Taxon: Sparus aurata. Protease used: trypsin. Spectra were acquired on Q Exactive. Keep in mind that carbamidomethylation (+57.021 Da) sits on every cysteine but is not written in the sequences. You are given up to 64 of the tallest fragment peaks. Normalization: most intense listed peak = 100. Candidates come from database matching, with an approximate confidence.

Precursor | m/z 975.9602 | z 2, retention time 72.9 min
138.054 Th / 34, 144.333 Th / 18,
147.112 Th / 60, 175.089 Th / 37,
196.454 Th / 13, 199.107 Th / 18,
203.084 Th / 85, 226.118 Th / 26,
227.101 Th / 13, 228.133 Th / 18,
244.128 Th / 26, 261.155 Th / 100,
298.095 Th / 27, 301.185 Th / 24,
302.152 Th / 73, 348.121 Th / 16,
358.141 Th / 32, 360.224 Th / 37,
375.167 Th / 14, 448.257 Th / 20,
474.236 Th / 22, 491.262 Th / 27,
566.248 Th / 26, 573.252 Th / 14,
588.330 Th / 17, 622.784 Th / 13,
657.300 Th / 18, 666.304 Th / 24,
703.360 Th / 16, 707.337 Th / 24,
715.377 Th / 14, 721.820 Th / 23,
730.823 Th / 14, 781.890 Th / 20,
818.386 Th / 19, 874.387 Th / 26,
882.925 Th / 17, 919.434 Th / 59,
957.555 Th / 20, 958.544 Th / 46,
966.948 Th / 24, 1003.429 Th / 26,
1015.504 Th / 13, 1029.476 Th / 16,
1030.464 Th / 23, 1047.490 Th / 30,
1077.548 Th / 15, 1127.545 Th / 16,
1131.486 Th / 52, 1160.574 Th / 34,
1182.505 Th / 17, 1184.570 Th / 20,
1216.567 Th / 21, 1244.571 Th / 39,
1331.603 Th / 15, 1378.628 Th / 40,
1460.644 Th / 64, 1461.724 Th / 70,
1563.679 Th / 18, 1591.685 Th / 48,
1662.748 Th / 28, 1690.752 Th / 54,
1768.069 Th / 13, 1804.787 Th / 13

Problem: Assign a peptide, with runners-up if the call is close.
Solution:
* GESDRLSEEQLSEMVNK (confidence 0.99)

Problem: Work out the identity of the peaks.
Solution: y2 at 261.155 | b13 at 1460.644 | y1 at 147.112 | b15 at 1690.752 | b10 at 1131.486 | b14 at 1591.685 | b11 at 1244.571 | y3 at 360.224 | a15 at 1662.748 | y4 at 491.262 | y2-NH3 at 244.128 | b8 at 874.387 | b10++ at 566.248 | b9 at 1003.429 | y6 at 707.337 | b12++ at 666.304 | precursor-H2O++ at 966.948 | b13-H2O++ at 721.820 | y4-NH3 at 474.236 | y13++ at 781.890 | b12-H2O++ at 657.300 | y15++ at 882.925 | internal SEM at 348.121 | b12 at 1331.603 | b13++ at 730.823 | b11++ at 622.784 | b16 at 1804.787

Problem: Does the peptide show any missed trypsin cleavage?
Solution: Yes: after R5 (1 in all).

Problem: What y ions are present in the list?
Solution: y1, y2, y3, y4, y6, y13 and y15.

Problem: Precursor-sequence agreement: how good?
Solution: Using the theoretical m/z of 975.9573, one obtains an error of +3.0 ppm.